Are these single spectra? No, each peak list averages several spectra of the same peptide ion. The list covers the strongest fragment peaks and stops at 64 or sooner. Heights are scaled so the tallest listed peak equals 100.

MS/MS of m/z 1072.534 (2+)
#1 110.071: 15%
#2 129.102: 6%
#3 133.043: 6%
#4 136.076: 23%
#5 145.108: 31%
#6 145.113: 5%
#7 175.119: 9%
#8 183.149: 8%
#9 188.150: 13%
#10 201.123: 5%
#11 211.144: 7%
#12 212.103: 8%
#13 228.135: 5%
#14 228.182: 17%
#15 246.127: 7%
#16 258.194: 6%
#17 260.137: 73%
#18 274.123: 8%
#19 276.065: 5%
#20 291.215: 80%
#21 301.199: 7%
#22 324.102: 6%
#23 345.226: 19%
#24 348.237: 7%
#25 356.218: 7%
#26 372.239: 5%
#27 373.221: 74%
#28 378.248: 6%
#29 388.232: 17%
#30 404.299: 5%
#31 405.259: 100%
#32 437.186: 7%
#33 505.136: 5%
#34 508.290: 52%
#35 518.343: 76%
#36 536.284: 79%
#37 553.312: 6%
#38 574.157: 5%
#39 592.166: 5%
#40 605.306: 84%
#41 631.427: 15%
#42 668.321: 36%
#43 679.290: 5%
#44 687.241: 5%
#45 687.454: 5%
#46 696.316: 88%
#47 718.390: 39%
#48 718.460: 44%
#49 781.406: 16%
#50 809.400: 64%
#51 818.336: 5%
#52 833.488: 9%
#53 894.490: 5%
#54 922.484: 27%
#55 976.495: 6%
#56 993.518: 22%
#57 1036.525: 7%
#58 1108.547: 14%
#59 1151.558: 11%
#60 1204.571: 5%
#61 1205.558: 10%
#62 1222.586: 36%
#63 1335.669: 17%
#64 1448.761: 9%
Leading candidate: (+144.10)-DLYC(+57.02)LINDC(+57.02)DSIINK(+144.10) (confidence 99%)
Mods: an iTRAQ 4-plex tag on the N-terminus, carbamidomethylation on C4, carbamidomethylation on C9 and an iTRAQ 4-plex tag on K15
Elemental formula: C86[13C]6H150N22[15N]2O30S2
Calculated mass: 2143.0533 Da
Explained intensity: 79%
Bond coverage: 14 of 14
Peak identities: C(cam) immonium 133.043, Y immonium 136.076, intact tag 145.108, SI internal 201.123, IN internal 228.135, C(+57.02)L-CO internal 246.127, b1+ 260.137, C(+57.02)L internal 274.123, DC(+57.02) internal 276.065, y1+ 291.215, YC(+57.02) internal 324.102, a2+ 345.226, b2+ 373.221, y2-NH3+ 388.232, y2+ 405.259, LYC(+57.02) internal 437.186, NDC(+57.02)D internal 505.136, a3+ 508.290, y3+ 518.343, b3+ 536.284, y4+ 631.427, a4+ 668.321, b4+ 696.316, y5+ 718.460, a5+ 781.406, b5+ 809.400, y6+ 833.488, a6+ 894.490, b6+ 922.484, y7-NH3+ 976.495, y7+ 993.518, b7+ 1036.525, y8+ 1108.547, b8+ 1151.558, y9-H2O+ 1204.571, y9-NH3+ 1205.558, y9+ 1222.586, y10+ 1335.669, y11+ 1448.761

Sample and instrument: In terms of species, the sample is from Plasmodium falciparum. How were the ions fragmented? By HCD.